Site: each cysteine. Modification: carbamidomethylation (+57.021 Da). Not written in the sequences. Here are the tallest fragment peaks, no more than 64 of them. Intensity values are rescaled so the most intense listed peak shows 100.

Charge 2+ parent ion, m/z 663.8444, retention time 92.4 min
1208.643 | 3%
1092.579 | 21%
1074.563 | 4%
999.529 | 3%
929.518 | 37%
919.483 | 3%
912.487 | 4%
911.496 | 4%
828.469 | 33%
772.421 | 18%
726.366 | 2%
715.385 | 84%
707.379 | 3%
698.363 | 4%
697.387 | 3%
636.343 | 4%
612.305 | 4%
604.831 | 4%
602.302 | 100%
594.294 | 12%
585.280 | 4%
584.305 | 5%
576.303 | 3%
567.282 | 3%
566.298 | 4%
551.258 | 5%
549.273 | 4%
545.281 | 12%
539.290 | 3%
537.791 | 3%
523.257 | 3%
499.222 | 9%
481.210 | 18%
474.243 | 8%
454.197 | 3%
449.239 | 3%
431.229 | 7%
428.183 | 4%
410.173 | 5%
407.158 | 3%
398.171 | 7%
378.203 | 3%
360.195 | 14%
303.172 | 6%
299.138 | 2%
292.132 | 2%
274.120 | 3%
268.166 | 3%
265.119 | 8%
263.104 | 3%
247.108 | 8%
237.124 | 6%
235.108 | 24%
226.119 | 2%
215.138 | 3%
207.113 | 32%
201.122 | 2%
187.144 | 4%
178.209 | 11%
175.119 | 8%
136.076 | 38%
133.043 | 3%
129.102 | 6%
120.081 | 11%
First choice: AYYTLIGANGQR
ID confidence: confident, 99%
Modified residues: none
Molecular formula: C59H91N17O18
Calculated monoisotopic mass: 1325.6728 Da
Error: +1.1 ppm
Intensity explained: 80%
Backbone bonds with an ion: 9 of 11
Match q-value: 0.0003
Neutral mass: 1325.674 Da
Order not fixed by the main ion series: A1-Y2, G10-Q11
Peak annotations: 175.119 = y1 | 360.195 = y3 | 474.243 = y4 | 545.281 = y5 | 602.302 = y6 | 715.385 = y7 | 828.469 = y8 | 929.518 = y9 | 1092.579 = y10 | 235.108 = b2 | 398.171 = b3 | 499.222 = b4 | 612.305 = b5 | 585.280 = y6-17 | 698.363 = y7-17 | 911.496 = y9-18 | 912.487 = y9-17 | 1074.563 = y10-18 | 537.791 = y10-18^2 | 481.210 = b4-18 | 594.294 = b5-18 | 707.379 = b6-18 | 207.113 = a2 | 584.305 = a5 | 187.144 = internal TL-28 | 215.138 = internal TL | 237.124 = internal YT-28 | 247.108 = internal YT-18 | 265.119 = internal YT | 378.203 = internal YTL | 410.173 = internal YYT-18 | 428.183 = internal YYT | 136.076 = immonium Y

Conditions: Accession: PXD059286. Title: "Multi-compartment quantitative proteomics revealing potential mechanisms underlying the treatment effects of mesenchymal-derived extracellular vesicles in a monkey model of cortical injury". This sample is of Macaca mulatta origin. Aged female rhesus monkeys received a cortical injury to the hand area of primary motor cortex and were given intravenous vehicle (PBS) or mesenchymal stromal cell-derived extracellular vesicles; brain tissue, CSF and plasma proteomes were profiled over time. These runs are depleted plasma collected 14 days after injury, before the second infusion, from six monkeys. Recorded for this sample: material: depleted plasma; health: cortical injury of primary motor cortex; time: 14 days after injury (before second infusion). enzyme=trypsin. Setup: Orbitrap Fusion Lumos, HCD.